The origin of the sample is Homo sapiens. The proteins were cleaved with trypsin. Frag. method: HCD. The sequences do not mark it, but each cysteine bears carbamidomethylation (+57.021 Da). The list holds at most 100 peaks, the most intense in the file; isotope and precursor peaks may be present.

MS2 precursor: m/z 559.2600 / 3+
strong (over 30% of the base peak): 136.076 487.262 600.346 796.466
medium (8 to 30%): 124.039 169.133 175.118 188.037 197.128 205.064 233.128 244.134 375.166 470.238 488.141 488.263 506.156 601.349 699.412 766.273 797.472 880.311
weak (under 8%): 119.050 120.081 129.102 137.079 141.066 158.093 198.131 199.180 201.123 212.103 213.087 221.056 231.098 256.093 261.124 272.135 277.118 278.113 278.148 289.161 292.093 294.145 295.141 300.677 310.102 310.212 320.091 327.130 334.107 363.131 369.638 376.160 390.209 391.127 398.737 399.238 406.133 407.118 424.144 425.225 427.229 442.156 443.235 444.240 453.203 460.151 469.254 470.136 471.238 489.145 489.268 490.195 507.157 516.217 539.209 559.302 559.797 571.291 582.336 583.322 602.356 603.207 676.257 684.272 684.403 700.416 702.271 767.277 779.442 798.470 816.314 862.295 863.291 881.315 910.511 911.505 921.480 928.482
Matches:
1) GM[Oxidation]DADPYNPVLPTNR - confident
Mods: oxidation on M2
Elemental formula: C71H110N20O25S
Calculated monoisotopic mass: 1674.7672 Da
Intensity explained: 85%
Source protein: RNA polymerase II-associated protein 3 (RPAP3, Q9H6T3)
Residues: 159-173
Stretches of unproven order: G1-M2
Marked peaks: y1 +R (175.118), y2 +N (289.161), y3 +T (390.209), y4 +P (487.262), y4 2+ (244.134), y5 +L (600.346), y5 2+ (300.677), y6 +V (699.412), y7 +P (796.466), y7 2+ (398.737), y8 +N (910.511), b2 +GM[Oxidation] (205.064), b3 +D (320.091), b4 +A (391.127), b5 +D (506.156), b6 +P (603.207), b7 +Y (766.273), b8 +N (880.311), y1-NH3 (158.093), y2-NH3 (272.135), y4-H2O (469.254), y4-NH3 (470.238), y5-H2O (582.336), y5-NH3 (583.322), y7-NH3 (779.442), b2-CH4SO (141.066), b3-CH4SO (256.093), b4-CH4SO (327.130), b5-CH4SO (442.156), b5-H2O (488.141), b6-CH4SO (539.209), b7-CH4SO (702.271), b8-CH4SO (816.314), b8-H2O (862.295), b8-NH3 (863.291), a3 (292.093), a4 (363.131), int(PV-CO) (169.133), int(PV) (197.128), int(NP) (212.103), int(DP) (213.087), int(PY-CO) (233.128), int(PY) (261.124), int(YN) (278.113), int(PVL) (310.212), int(M[Oxidation]DA) (334.107), int(PYN) (375.166), int(DPYN) (490.195), int(PYNPV) (571.291), imm. Y (136.076), imm. Y M+1 (137.079), int(PV) M+1 (198.131), y7 2+ M+1 (399.238), y4-NH3 M+1 (471.238), y4 M+1 (488.263), b5-H2O M+1 (489.145), y4 M+2 (489.268), b5 M+1 (507.157), y5 M+1 (601.349), y5 M+2 (602.356), y6 M+1 (700.416), b7 M+1 (767.277), y7 M+1 (797.472), y7 M+2 (798.470), b8 M+1 (881.315)